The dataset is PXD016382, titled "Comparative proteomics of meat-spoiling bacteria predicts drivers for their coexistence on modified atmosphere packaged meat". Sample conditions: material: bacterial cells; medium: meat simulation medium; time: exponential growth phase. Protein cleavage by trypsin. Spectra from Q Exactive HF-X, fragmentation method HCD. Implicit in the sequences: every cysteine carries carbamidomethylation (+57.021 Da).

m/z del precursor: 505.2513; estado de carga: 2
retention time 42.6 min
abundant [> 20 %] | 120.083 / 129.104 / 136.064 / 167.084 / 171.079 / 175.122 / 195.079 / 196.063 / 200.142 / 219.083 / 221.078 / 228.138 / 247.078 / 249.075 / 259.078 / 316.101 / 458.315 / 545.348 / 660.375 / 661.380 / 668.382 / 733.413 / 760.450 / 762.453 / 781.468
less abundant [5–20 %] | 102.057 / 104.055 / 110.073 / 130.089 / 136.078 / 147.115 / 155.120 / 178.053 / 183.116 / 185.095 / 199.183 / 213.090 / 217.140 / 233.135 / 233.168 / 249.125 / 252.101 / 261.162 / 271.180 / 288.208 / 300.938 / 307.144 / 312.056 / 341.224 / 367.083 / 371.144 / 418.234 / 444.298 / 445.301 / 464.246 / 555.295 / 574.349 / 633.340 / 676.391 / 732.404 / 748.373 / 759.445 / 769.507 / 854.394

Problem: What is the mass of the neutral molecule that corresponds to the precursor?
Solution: Neutral mass: 1008.488 Da; formula: (m/z − 1.00728) × 2.

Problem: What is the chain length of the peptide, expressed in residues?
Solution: It contains 9 residues.

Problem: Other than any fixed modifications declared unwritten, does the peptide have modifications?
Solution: Modified: yes (oxidation on M2).

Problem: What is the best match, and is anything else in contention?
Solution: EM(+15.99)GMSGLLR
Estimated confidence: 0.99

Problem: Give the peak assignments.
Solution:
102.057: a1+
104.055: imm. M
175.122: y1+
213.090: b2-CH4SO+
259.078: b2-H2O+
271.180: y2-NH3+
288.208: y2+
316.101: b3-H2O+
458.315: y4+
545.348: y5+
676.391: y6+
733.413: y7+

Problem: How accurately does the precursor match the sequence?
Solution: Theoretical m/z 505.2439; mass error +14.7 ppm.